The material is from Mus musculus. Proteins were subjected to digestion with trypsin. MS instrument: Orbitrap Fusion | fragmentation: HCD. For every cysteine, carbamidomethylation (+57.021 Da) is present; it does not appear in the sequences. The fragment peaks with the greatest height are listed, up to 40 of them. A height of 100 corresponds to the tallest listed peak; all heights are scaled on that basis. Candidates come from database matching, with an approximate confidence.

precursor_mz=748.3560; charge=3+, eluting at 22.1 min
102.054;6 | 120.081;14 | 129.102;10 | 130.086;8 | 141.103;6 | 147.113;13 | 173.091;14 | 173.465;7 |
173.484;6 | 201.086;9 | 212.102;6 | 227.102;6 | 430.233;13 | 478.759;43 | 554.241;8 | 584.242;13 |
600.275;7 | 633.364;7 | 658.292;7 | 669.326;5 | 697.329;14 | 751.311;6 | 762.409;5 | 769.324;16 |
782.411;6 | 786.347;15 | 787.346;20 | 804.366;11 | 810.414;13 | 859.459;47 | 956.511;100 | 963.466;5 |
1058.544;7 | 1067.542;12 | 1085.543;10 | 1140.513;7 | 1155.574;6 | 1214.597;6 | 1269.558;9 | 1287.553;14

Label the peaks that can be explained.
147.113 = y(1) +K, 633.364 = y(5), 762.409 = y(6) +E, 859.459 = y(7) +P, 430.233 = y(7)++, 956.511 = y(8) +P, 478.759 = y(8)++, 1085.543 = y(9) +E, 1214.597 = y(10) +E, 201.086 = b(2) +EA, 1287.553 = b(10), 129.102 = y(1)-H2O, 130.086 = y(1)-NH3, 1067.542 = y(9)-H2O, 554.241 = b(5)-H2O, 769.324 = b(7)-H2O, 1140.513 = b(9)-H2O, 1269.558 = b(10)-H2O, 102.054 = a(1), 173.091 = a(2), 227.102 = internal EP, 584.242 = internal PPEME, 120.081 = imm F

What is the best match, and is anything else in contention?
1. EAFSHSQK[GG]EEPPEMELLK - 0.99